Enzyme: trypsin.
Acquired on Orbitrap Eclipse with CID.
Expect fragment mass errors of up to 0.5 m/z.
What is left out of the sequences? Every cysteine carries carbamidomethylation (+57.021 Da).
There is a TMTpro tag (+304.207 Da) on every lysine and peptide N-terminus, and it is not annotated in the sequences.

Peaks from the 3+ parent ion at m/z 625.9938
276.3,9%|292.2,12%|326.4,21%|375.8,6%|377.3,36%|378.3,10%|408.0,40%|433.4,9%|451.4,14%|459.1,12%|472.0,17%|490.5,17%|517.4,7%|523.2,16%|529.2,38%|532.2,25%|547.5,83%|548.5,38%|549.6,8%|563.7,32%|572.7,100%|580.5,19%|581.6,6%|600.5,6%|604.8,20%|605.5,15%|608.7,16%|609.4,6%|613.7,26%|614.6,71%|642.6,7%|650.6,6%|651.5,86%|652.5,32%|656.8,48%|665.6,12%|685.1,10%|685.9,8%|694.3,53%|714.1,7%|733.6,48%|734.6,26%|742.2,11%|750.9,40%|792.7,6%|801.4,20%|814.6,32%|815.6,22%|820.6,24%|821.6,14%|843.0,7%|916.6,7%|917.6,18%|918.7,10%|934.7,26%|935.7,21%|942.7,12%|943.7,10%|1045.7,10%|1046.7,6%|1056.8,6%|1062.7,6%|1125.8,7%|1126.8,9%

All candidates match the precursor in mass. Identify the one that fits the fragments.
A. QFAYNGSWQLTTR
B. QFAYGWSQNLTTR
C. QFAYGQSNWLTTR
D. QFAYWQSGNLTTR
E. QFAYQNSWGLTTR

E fits best. Matched b and y ion counts: 10 for A, 11 for B, 10 for C, 11 for D and 16 for E.

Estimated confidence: 99%
Peak assignments:
* 572.7 = b7²⁺
* 651.5 = b3
* 547.5 = y5
* 694.3 = b9²⁺
* 733.6 = y6
* 408.0 = b4²⁺
* 750.9 = b10²⁺
* 548.5 = y5 isotope
* 529.2 = b6²⁺
* 377.3 = y3
* 652.5 = b3 isotope
* 814.6 = b4
* 934.7 = y8
* 613.7 = y10²⁺
* 734.6 = y6 isotope
* 532.2 = y9²⁺
* 820.6 = y7
* 326.4 = b3²⁺
* 801.4 = b11²⁺
* 580.5 = b2
* 917.6 = y8-NH3
* 490.5 = y4
* 472.0 = b5²⁺
* 821.6 = y7 isotope
* 665.6 = b8²⁺
* 942.7 = b5
* 685.1 = b9-H2O²⁺
* 918.7 = y8-NH3 isotope
* 378.3 = y3 isotope
* 433.4 = b1
* 276.3 = y2
* 1125.8 = b7-H2O
* 916.6 = y8-H2O
* 1056.8 = b6
* 1062.7 = y9
* 581.6 = b2 isotope